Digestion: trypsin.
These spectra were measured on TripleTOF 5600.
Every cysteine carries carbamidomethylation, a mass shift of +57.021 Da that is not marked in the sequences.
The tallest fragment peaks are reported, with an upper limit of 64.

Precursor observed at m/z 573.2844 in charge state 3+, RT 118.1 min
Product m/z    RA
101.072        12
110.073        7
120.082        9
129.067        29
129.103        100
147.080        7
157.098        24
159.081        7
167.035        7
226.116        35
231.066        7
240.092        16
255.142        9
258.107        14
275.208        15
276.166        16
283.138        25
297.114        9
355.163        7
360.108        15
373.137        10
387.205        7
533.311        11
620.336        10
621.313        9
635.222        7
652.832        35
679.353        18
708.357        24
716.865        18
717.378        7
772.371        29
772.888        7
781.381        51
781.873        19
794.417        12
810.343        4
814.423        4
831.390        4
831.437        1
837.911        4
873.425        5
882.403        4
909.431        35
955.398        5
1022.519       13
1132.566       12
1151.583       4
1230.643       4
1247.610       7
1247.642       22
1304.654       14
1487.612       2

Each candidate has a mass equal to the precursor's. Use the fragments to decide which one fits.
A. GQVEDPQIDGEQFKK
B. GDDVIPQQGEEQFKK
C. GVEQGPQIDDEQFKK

GVEQGPQIDDEQFKK, candidate C. Totals of matched b and y ions: 3 for A, 1 for B and 10 for C.

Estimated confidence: confident, 99%
Peaks accounted for: y2 (275.208) | y6 (794.417) | y7 (909.431) | y8 (1022.519) | y10 (1247.642) | y11 (1304.654) | y11++ (652.832) | y12++ (716.865) | y13++ (781.381) | b2 (157.098) | y4-NH3 (533.311) | y9-H2O (1132.566) | y12-NH3++ (708.357) | y13-H2O++ (772.371) | a2 (129.103) | DDE internal (360.108) | DEQ internal (373.137) | Q immonium (101.072) | F immonium (120.082)